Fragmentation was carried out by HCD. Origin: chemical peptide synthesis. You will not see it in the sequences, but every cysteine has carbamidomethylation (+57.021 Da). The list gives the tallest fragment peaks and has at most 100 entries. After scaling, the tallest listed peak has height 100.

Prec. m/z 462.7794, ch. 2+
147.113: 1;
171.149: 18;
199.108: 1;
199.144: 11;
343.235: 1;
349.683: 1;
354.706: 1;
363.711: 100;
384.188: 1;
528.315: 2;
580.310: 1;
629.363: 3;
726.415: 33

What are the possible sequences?
VVPTANPVK
Probability: 99%
Close rivals: none in contention

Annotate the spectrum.
y1 = 147.113, a2 = 171.149, internal-PT = 199.108, b2 = 199.144, y3 = 343.235, y7-H2O^2+ = 354.706, y7^2+ = 363.711, internal-PTAN = 384.188, y5 = 528.315, internal-PTANPV = 580.310, y6 = 629.363, y7 = 726.415

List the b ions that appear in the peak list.
b2.

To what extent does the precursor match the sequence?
+0.2 ppm, based on a calculated m/z of 462.7793.

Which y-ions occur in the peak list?
y1, y3, y5, y6 and y7.

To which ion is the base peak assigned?
That peak, m/z 363.711, is y7^2+: the last 7 residues (PTANPVK), charge 2+.